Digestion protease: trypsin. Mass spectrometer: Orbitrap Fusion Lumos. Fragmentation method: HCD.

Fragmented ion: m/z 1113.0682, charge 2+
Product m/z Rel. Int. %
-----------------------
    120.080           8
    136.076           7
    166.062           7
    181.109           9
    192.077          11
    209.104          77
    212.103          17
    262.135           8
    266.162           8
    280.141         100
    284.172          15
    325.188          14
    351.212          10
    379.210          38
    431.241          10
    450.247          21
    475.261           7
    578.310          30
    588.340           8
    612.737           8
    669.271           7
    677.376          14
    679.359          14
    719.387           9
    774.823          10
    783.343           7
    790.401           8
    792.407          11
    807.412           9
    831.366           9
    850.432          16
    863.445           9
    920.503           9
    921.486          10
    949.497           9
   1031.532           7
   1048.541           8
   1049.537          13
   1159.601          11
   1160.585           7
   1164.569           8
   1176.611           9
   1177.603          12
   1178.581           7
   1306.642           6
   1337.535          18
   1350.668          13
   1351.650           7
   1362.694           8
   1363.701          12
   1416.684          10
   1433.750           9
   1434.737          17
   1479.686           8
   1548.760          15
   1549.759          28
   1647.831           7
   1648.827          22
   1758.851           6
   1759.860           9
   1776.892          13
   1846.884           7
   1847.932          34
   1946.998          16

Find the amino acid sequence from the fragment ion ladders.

Since the precursor at m/z 1113.0682 has charge 2+, its neutral mass is 2224.122 Da.

y series, read from the C-terminus, starting from water plus a proton (19.018):
y2 284.172: +265.154 = possibly H + K
y3 431.241: +147.069 = F
y5 679.359: +248.118 = possibly F + T
y6 807.412: +128.053 = Q
y7 920.503: +113.091 = L/I
y9 1176.611: +256.108 = tentatively Q + Q
y10 1362.694: +186.083 = W
y11 1433.750: +71.056 = A
y12 1548.760: +115.010 = D
Mass difference, last y ion to MH+: 676.37 = a gap, not read here

Beginning at a proton (1.007), read the b ions from the N-terminus:
b2 209.104: +208.097 = possibly A + H
b3 280.141: +71.037 = A
b4 379.210: +99.069 = V
b5 450.247: +71.037 = A
b6 578.310: +128.063 = Q
b7 677.376: +99.066 = V
b8 792.407: +115.031 = D
b9 863.445: +71.038 = A
b10 1049.537: +186.092 = W
b(n) 1647.831: +598.294 = a gap, not read here

Between the cleavages of b 1647.831 and y 679.359, by the precursor mass: 101.05 = T
Between the cleavages of b 1647.831 and y 431.241, by the precursor mass: 147.06 = F

Partial sequence: [208.097 Da]AVAQVDAW[256.108 Da]LQTFF[265.154 Da]. Any L could be I.

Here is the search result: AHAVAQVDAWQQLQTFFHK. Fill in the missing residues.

- AH: calculated 208.096, observed 208.097
- QQ: calculated 256.117, observed 256.108
- HK: calculated 265.154, observed 265.154
The peptide's calculated mass is 2224.118 Da.

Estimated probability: 0.99
Peak assignments: immonium F = 120.08 | a2 = 181.11 | b2 = 209.10 | b3-H2O = 262.14 | y2-H2O = 266.16 | b3 = 280.14 | y2 = 284.17 | b4 = 379.21 | y3 = 431.24 | b5 = 450.25 | b6 = 578.31 | b7 = 677.38 | y5 = 679.36 | y6-NH3 = 790.40 | b8 = 792.41 | y6 = 807.41 | b9 = 863.45 | y7 = 920.50 | y8-NH3 = 1031.53 | b10 = 1049.54 | y9-NH3 = 1159.60 | y9 = 1176.61 | y10 = 1362.69 | y10 M+1 = 1363.70 | y11 = 1433.75 | y12 = 1548.76 | y12 M+1 = 1549.76 | b15 = 1647.83 | y14-NH3 = 1758.85 | y14-NH3 M+1 = 1759.86 | b16-H2O = 1776.89